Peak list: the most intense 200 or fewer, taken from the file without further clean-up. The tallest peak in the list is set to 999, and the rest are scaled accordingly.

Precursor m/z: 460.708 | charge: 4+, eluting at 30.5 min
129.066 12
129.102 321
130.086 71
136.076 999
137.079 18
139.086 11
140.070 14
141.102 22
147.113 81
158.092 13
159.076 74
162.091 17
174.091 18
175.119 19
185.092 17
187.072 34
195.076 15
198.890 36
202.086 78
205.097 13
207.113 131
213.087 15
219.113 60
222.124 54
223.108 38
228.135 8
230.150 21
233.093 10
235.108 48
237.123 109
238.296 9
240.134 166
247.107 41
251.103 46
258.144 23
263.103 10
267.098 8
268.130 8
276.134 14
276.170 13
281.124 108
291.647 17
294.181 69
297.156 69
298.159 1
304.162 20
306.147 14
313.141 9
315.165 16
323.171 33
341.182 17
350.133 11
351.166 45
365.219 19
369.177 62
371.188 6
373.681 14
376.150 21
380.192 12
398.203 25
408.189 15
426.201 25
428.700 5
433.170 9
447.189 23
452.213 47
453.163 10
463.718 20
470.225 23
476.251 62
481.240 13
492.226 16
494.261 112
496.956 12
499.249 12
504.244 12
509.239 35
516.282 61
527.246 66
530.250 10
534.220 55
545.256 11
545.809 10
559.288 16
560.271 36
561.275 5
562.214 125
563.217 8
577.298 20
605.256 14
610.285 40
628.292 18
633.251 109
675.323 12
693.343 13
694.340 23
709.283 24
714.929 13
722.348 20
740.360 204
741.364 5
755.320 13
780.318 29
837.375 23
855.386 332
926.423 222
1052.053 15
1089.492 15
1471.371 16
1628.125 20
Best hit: EKETGTYADYM[+57.0215]EAFK [0.25]; [+57.0215]-EKETGTYADYMEAFK [0.20]; EKETGTYAD[+57.0215]YMEAFK [0.05]
The site of the modification is ambiguous.
Measured neutral mass: 1838.803 Da
Fragment ions under the best match: 129.102 (y1-18), 130.086 (y1-17), 136.076 (immonium Y), 137.079 (immonium Y+i), 147.113 (y1), 185.092 (b3-18^2), 230.150 (a2), 240.134 (b2-18), 258.144 (b2), 276.170 (y2-18), 294.181 (y2), 350.133 (int. YAD), 365.219 (y3), 369.177 (b3-18), 470.225 (b4-18), 476.251 (y4-18), 494.261 (y4), 527.246 (b5-18), 545.256 (b5), 628.292 (b6-18)

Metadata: The sample originates from Schistosoma mansoni. The sample: material: esophageal fragment; time: adult, 45 days after mouse infection. Protease: trypsin.